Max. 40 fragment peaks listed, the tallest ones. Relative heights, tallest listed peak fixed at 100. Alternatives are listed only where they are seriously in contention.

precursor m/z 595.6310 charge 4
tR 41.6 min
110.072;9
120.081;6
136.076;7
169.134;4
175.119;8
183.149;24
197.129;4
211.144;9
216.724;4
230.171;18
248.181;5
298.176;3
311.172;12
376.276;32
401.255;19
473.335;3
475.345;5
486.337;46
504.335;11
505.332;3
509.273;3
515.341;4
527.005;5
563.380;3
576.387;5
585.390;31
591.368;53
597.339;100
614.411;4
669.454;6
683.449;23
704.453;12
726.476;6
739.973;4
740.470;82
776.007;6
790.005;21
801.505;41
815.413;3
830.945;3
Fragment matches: y1 +K(tmt) at 376.28; y2 +Q at 504.34; y3 +S at 591.37; y4 +I at 704.45; y5 +P at 801.51; y5^2+ at 401.26; b3 +(tmt)-ATL at 515.34; b4 +V at 614.41; b5^2+ +K(tmt) at 486.34; b7^2+ +PT at 585.39; b9^2+ +PV at 683.45; b10^2+ +N at 740.47; b11^2+ +V at 790.01; b7-18^2+ at 576.39; internal PV-28 at 169.13; internal PI-28 at 183.15; internal PV at 197.13; internal PI at 211.14; internal TPV at 298.18; internal PVN at 311.17; internal PTPVN at 509.27; tag ion at 230.17
Ranking:
1) (tmt)-ATLVK(tmt)PTPVNVPISQK(tmt) (0.99)
Modified residues: a TMT 6/10/11-plex tag on the N-terminus, a TMT 6/10/11-plex tag on K5 and a TMT 6/10/11-plex tag on K16
Chemical formula: C101[13C]12H194N23[15N]3O28
Precursor mass error: +3.3 ppm
Cleavages seen: 11 of 15
Species: Rattus norvegicus
Order not fixed by the main ion series: A1-L3, P6-T7, P8-V9

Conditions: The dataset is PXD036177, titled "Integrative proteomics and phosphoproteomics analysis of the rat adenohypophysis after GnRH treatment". This one is from Rattus norvegicus. Conditions of this sample: material: adenohypophysis; multiplexed conditions: negative control and GnRH (gonadorelin) treated. The protease here was trypsin. Fragmentation: HCD; instrument: Q Exactive HF.